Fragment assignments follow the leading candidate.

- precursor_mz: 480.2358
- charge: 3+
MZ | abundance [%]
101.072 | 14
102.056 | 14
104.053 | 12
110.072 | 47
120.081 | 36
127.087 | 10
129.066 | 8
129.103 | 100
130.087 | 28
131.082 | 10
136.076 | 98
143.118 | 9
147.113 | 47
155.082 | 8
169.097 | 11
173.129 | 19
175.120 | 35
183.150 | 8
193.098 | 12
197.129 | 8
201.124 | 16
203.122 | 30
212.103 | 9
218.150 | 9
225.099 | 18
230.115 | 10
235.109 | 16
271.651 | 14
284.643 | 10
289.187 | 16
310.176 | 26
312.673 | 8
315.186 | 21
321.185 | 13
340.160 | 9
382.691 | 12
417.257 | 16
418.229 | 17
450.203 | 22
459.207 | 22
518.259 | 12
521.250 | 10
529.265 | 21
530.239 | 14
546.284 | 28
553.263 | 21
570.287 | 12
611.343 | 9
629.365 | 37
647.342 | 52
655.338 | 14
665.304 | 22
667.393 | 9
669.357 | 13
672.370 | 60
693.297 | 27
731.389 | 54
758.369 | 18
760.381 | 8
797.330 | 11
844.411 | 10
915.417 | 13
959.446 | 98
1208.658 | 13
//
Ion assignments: y1 +K 147.113, y2 +A 218.150, y3 +A 289.187, y4 +E 418.229, y5 +Q 546.284, y6 +T 647.342, b5 530.239, b6 +Y 693.297, y1-H2O 129.103, y1-NH3 130.087, y2-NH3 201.124, y5-NH3 529.265, a2 131.082, a6 665.304, imm Q 101.072, imm E 102.056, imm H 110.072, imm F 120.081, imm Y 136.076
Peptide call: GTSHFYVTQEAAK 0.99
Mods: none
Monoisotopic mass: 1437.6888 Da
Error: -2.3 ppm
Explained intensity: 43%
Bond coverage: 8 of 12
Neutral mass: 1437.686 Da
Stretches of unproven order: G1-F5

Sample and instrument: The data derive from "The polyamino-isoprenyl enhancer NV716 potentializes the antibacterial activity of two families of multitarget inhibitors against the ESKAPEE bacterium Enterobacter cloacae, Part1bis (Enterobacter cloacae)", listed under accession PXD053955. Derived from Enterobacter cloacae. Conditions of this sample: strain: ATCC 23355; material: cell lysate; extract: streptavidin enrichment of click-labelled proteins. Digestion was done with trypsin. Run on Q Exactive Plus. Where isotope peaks gave a fragment's charge, it was converted to its singly charged m/z.